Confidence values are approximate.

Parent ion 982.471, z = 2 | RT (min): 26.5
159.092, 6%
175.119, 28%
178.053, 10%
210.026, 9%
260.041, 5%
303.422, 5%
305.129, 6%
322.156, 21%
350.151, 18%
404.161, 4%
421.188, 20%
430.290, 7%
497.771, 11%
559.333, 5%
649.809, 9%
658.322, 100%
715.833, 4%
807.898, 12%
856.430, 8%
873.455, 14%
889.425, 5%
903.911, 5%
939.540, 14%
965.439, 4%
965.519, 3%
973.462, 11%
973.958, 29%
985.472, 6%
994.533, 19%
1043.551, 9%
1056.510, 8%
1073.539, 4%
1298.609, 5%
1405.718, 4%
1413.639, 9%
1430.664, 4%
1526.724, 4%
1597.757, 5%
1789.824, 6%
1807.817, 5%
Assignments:
m/z 175.119: y_1
m/z 430.290: y_3
m/z 559.333: y_4
m/z 873.455: y_7
m/z 1073.539: y_9
m/z 658.322: y_11 2+
m/z 1430.664: y_12
m/z 715.833: y_12 2+
m/z 807.898: y_14 2+
m/z 889.425: y_15 2+
m/z 350.151: b_2
m/z 421.188: b_3
m/z 1789.824: b_15
m/z 856.430: y_7-NH3
m/z 985.472: y_8-NH3
m/z 1056.510: y_9-NH3
m/z 1298.609: y_11-NH3
m/z 649.809: y_11-NH3 2+
m/z 1413.639: y_12-NH3
m/z 1526.724: y_13-NH3
m/z 1597.757: y_14-NH3
m/z 322.156: a_2
m/z 973.462: precursor-H2O 2+
m/z 973.958: precursor-NH3 2+
m/z 159.092: imm(W)
Candidates:
  WYAIDNQAEGQEEVRR: 99%
Chemical formula: C84H126N26O29 | Matched intensity: 76% | Protein: Lipoprotein (NITINOP_2737, A0A0S4KWE4) | Position in protein: 351-366

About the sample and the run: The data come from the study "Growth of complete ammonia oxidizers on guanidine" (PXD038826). Sample origin: Candidatus Nitrospira inopinata. Protein cleavage by trypsin. Fragmentation by HCD; spectra measured on Q Exactive HF.